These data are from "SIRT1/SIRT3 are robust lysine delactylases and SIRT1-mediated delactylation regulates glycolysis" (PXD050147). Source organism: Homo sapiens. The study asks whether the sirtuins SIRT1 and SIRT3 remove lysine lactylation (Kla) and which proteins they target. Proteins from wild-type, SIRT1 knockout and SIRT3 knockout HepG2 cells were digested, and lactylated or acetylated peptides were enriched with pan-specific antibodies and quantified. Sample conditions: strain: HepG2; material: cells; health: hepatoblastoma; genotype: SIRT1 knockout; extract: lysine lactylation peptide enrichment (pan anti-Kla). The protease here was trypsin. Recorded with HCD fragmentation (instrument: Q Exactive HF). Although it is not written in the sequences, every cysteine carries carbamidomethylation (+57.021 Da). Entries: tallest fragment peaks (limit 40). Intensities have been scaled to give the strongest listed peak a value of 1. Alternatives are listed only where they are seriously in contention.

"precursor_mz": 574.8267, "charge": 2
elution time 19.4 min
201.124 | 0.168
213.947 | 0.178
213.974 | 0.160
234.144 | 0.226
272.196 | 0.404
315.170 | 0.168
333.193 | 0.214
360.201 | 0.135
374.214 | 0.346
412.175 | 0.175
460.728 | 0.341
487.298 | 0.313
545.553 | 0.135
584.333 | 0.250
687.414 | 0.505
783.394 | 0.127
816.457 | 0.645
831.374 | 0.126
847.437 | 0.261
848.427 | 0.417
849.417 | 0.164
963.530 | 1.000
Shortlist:
* GKFEK(+72.02)IAQR [75%]
* something unlisted [25%]
Peak annotations: b3 (333.193), y3 (374.214), y4 (487.298), y5 (687.414), y6 (816.457), y7 (963.530)